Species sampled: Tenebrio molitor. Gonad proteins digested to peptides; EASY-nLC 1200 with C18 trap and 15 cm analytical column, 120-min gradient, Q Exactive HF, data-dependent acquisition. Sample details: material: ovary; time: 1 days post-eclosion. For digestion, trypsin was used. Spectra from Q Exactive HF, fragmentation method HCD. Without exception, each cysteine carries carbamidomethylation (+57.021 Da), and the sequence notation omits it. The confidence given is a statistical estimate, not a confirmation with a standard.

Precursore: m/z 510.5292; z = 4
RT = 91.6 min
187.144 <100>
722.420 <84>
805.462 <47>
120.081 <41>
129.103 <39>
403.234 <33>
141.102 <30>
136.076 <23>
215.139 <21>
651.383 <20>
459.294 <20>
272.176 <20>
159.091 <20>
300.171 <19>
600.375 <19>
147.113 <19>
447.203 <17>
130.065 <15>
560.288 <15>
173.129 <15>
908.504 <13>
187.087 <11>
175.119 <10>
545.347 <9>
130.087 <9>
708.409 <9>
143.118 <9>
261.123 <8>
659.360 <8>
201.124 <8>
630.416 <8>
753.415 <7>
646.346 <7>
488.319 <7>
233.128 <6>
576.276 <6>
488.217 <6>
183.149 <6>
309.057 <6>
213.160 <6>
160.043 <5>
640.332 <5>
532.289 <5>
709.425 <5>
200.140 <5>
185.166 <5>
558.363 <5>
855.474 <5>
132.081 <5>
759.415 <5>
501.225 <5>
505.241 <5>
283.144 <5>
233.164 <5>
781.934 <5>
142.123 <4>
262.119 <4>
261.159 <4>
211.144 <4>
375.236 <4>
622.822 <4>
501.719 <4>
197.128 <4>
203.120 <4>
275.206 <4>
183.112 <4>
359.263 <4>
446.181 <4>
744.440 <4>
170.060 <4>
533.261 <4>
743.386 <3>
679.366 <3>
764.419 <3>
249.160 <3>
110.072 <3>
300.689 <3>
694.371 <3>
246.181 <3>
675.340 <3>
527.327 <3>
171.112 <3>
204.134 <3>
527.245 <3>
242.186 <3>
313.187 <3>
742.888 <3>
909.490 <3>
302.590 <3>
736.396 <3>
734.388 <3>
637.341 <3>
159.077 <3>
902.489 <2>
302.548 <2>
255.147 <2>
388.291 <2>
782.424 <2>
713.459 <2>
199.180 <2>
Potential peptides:
* FKVVFDTGSSNLWVPSKK (very likely, 90%)
Calculated mass: 2038.0888 Da; Precursor error: -0.5 ppm; Share of listed intensity explained: 18%; Cleavages seen: 7 of 17; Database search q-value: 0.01; Stretches of unproven order: F1-V3, V4-D6, T7-L12, P15-S16
Matched peaks:
147.113 y1
275.206 y2
459.294 y4
558.363 y5
744.440 y6
375.236 b3
736.396 b6
129.103 y1-H2O
130.087 y1-NH3
708.409 a6
120.081 imm. F
159.091 imm. W